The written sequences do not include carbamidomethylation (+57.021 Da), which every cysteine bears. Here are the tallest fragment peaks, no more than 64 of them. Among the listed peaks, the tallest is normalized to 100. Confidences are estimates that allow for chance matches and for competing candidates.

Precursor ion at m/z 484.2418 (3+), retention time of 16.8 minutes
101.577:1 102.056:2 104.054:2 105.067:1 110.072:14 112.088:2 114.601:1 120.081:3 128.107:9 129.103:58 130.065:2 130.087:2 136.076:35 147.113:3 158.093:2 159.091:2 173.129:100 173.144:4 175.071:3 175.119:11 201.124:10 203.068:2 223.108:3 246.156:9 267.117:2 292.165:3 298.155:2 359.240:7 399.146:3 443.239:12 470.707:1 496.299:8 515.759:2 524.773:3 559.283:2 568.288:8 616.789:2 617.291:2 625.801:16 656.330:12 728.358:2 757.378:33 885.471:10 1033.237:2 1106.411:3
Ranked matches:
- SIDSYKTCHLAR, secure, 99%
Calculated monoisotopic mass: 1449.7034 Da | Error: +0.1 ppm | Matched intensity: 74% | Cleavage: one end was not made by the enzyme
Fragment assignments: 110.07 imm H, 112.09 imm R-NH3, 136.08 imm Y, 158.09 y1-NH3, 173.13 a2, 175.07 internal DS-CO, 175.12 y1, 201.12 b2, 203.07 internal DS, 246.16 y2, 292.17 internal YK, 359.24 y3, 399.15 internal TCH, 443.24 y7++, 496.30 y4, 524.77 y8++, 559.28 y9-H2O++, 568.29 y9++, 617.29 y10-NH3++, 625.80 y10++, 656.33 y5, 757.38 y6, 885.47 y7

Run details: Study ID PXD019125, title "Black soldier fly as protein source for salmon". In terms of species, the sample is from Salmo salar. The study tested how diets with graded levels of black soldier fly larvae meal or paste, replacing part of the protein of a fishmeal and plant protein control diet, affect gut health, immune response and the skin mucus proteome of pre-smolt Atlantic salmon. Seven diets (two controls, three larvae meal levels, two larvae paste levels) were fed to triplicate tanks for seven weeks, and skin mucus from three fish per diet was analysed by label-free proteomics. Skin mucus soluble protein (20 µg in PBS, pH 8 with ammonium bicarbonate) digested with trypsin overnight; nanoLC (Ultimate 3000) coupled to Q Exactive LC-MS/MS; MaxQuant label-free (MaxLFQ) quantification against salmon proteome. Conditions of this sample: material: skin mucus; time: 7 weeks of feeding. Digestion was done with trypsin. Fragmentation by HCD; spectra measured on Q Exactive.